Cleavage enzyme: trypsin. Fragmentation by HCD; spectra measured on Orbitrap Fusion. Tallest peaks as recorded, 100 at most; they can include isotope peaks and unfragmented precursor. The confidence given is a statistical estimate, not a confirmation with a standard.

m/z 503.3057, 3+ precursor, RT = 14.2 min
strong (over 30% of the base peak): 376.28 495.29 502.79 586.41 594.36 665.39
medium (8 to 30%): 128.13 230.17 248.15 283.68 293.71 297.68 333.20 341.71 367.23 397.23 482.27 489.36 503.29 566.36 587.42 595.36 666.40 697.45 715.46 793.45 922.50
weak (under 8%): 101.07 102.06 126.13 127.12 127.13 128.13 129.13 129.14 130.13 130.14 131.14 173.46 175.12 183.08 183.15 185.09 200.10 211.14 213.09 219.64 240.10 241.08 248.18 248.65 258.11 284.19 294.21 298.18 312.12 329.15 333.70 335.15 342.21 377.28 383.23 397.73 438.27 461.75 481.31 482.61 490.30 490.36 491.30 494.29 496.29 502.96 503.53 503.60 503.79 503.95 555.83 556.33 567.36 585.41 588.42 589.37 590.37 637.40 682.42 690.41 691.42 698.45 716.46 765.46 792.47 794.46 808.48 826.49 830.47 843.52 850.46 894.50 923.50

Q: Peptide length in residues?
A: It contains 10 residues.

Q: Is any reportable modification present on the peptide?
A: Yes. What should be reported: a TMT 6/10/11-plex tag on the N-terminus and a TMT 6/10/11-plex tag on K10.

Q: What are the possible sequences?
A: [+229.1629]-HAGVAQEPLK[+229.1629]
Chance of being right: 0.99

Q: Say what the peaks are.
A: 586.41 y3; 376.28 y1; 665.39 b5; 594.36 b4; 495.29 b3; 489.36 y2; 587.42 y3 isotope; 293.71 y3 2+; 297.68 b4 2+; 333.20 b5 2+; 397.23 b6 2+; 793.45 b6; 715.46 y4; 666.40 b5 isotope; 566.36 a4; 230.17 tag ion; 367.23 b1; 248.15 b3 2+; 595.36 b4 isotope; 922.50 b7; 128.13 reporter ion; 697.45 y4-H2O; 438.27 b2; 101.07 Imm-Q; 128.13 reporter ion; 127.13 reporter ion; 200.10 int(AQ); 377.28 y1 isotope; 127.12 reporter ion; 294.21 y3 2+ isotope; 496.29 b3 isotope; 183.15 int(PL-CO); 131.14 reporter ion; 794.46 b6 isotope; 397.73 b6 2+ isotope; 129.13 reporter ion; 298.18 b4 2+ isotope; 126.13 reporter ion; 490.36 y2 isotope; 461.75 b7 2+; 258.11 int(QE); 826.49 y5-NH3; 130.14 reporter ion; 716.46 y4 isotope; 333.70 b5 2+ isotope; 923.50 b7 isotope; 129.14 reporter ion; 894.50 a7; 637.40 a5; 130.13 reporter ion; 102.06 Imm-E; 588.42 y3 2nd isotope; 698.45 y4-H2O isotope; 843.52 y5; 567.36 a4 isotope; 765.46 a6; 248.65 b3 2+ isotope; 240.10 int(QE-H2O); 211.14 int(PL); 329.15 int(AQE); 219.64 b2 2+

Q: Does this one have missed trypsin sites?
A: None.

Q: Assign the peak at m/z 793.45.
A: At m/z 793.45 the ion is b6, which denotes the first 6 residues (HAGVAQ), charge 1+.

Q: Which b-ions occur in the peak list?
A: b1, b2, b3, b4, b5, b6 and b7.